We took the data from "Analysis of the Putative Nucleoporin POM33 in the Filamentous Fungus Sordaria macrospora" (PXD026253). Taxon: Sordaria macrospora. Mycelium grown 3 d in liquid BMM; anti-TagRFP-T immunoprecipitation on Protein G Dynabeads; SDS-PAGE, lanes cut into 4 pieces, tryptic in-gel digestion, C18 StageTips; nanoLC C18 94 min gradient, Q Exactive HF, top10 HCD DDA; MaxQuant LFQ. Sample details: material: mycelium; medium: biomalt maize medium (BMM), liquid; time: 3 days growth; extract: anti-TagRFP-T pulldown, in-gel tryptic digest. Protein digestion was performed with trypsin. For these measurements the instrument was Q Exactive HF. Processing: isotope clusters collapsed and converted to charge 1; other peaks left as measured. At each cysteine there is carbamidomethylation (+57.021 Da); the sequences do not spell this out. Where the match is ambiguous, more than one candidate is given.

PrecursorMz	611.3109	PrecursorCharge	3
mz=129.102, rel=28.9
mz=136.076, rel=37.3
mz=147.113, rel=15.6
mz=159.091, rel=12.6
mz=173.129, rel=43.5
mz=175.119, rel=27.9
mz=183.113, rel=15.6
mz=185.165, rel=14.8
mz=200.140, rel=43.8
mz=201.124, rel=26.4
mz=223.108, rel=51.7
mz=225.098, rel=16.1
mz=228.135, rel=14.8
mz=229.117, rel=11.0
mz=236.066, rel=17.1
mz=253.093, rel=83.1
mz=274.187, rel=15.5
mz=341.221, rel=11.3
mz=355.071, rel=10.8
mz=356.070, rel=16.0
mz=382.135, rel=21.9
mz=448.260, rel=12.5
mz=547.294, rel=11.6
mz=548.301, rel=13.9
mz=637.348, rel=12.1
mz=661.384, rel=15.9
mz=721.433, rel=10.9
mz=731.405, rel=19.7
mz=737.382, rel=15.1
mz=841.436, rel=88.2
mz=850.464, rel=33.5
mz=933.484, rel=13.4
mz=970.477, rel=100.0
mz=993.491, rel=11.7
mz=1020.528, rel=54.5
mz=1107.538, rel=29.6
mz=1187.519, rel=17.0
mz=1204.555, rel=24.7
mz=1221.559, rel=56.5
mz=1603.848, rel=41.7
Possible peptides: {"SYIDKNNFEFVQTVK": "uncertain"}
Interpreted peaks: 129.102 is y1-18, 136.076 is imm. Y, 147.113 is y1, 223.108 is a2, 547.294 is y9-18^2, 721.433 is y6, 850.464 is y7